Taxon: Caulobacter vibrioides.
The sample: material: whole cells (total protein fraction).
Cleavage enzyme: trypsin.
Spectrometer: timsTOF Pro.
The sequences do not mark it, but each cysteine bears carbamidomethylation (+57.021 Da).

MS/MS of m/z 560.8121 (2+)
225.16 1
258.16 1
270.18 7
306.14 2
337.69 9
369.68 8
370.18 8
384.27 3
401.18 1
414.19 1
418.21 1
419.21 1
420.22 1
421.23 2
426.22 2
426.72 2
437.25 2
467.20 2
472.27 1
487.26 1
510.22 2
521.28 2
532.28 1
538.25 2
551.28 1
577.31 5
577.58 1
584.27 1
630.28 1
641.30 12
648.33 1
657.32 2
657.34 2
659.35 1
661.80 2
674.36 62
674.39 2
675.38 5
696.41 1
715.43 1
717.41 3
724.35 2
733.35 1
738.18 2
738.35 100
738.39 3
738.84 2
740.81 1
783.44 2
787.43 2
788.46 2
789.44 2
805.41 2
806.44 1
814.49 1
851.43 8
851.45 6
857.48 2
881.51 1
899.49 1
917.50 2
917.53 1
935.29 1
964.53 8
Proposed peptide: GVLLPGM[Oxidation]YVR
Confidence in the match: 99%
Next best: -
Monoisotopic mass: 1119.6111 Da
Error: -1.3 ppm
Bonds covered: 6 of 9
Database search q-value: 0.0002
Observed mass: 1119.610 Da
Peaks accounted for: y3 = 437.25, y4 = 584.27, y5 = 641.30, y6 = 738.35, y6 2+ = 369.68, y7 = 851.45, y7 2+ = 426.22, y8 = 964.53, b3 = 270.18, y3-NH3 = 420.22, y5-CH4SO = 577.31, y6-CH4SO = 674.36, b8-CH4SO = 783.44